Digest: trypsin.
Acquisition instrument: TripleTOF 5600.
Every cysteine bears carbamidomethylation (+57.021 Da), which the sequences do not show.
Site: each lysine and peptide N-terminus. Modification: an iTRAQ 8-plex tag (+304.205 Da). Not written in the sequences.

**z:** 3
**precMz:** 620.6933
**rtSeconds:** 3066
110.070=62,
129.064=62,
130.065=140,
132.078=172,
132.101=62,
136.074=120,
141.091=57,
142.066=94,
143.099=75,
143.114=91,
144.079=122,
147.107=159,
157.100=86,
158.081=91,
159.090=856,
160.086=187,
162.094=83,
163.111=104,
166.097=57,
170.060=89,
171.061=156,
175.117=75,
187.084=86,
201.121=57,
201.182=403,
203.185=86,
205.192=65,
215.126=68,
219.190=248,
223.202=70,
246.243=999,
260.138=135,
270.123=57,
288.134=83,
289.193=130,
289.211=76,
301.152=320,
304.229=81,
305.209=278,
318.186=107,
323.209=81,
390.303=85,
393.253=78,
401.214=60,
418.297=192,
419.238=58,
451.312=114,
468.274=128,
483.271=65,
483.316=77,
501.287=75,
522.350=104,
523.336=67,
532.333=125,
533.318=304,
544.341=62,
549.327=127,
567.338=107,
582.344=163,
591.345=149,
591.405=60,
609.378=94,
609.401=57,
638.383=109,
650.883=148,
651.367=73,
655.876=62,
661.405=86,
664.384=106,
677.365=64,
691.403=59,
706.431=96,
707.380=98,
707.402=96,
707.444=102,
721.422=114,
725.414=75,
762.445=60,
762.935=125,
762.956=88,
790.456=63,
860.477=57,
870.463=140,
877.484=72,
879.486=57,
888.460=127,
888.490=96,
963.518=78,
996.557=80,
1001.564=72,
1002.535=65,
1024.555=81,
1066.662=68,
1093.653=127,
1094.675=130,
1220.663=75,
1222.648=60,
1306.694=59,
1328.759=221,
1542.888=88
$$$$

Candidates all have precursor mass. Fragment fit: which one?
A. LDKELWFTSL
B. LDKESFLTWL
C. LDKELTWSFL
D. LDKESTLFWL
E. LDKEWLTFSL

The peptide is LDKESFLTWL (B). Matching b and y ions: 6 for A, 11 for B, 6 for C, 9 for D and 6 for E.

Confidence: 99%
Ion assignments: 132.101 -> y1 | 318.186 -> y2 | 664.384 -> y8^2 | 418.297 -> b1 | 533.318 -> b2 | 483.316 -> b3^2 | 1094.675 -> b4 | 591.345 -> b5^2 | 1328.759 -> b6 | 721.422 -> b7^2 | 1542.888 -> b8 | 401.214 -> y3-H2O | 582.344 -> b5-H2O^2 | 655.876 -> b6-H2O^2 | 762.956 -> b8-H2O^2 | 390.303 -> a1 | 1066.662 -> a4 | 159.090 -> Imm-W | 305.209 -> cleaved tag